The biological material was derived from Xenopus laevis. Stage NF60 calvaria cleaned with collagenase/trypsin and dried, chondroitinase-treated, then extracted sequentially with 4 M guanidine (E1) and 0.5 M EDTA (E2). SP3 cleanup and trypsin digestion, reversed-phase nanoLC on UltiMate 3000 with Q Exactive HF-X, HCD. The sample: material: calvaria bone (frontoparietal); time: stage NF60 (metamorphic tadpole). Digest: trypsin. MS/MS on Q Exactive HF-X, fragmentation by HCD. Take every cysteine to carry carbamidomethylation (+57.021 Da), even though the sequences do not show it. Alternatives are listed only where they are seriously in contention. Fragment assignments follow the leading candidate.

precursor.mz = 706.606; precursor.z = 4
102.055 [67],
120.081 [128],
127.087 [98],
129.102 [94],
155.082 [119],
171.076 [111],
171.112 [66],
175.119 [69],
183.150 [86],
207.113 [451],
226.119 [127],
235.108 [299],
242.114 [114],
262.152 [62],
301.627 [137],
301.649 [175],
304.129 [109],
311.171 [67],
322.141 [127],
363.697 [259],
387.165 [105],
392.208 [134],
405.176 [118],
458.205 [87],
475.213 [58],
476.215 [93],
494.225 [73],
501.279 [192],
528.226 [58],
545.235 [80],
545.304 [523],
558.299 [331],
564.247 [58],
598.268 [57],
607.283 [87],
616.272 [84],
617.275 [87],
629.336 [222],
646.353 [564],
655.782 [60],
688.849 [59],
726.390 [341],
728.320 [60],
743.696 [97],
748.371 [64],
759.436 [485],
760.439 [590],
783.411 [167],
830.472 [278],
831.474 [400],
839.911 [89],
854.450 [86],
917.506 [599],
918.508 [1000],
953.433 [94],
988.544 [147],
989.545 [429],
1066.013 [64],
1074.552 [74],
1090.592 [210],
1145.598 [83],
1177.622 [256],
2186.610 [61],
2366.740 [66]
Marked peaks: [(102.055, "imm. E"), (171.112, "b2"), (175.119, "y1"), (311.171, "b4-H2O"), (363.697, "y8++"), (392.208, "y9++"), (501.279, "y5"), (558.299, "y6"), (629.336, "y7"), (688.849, "y16-NH3++"), (726.390, "y8"), (783.411, "y9"), (839.911, "y19++"), (854.450, "y10"), (1066.013, "y25++"), (1074.552, "b13"), (1145.598, "b14")]
Proposed peptide: GLTGPIGPPGP[Oxidation]GGAP[Oxidation]GDKGEAGPAGPAGPTGAR (confidence 0.20); alternatively GLTGPIGPP[Oxidation]GPGGAP[Oxidation]GDKGEAGPAGPAGPTGAR (confidence 0.15)
The doubt is over which residue is modified.
Measured neutral mass: 2822.395 Da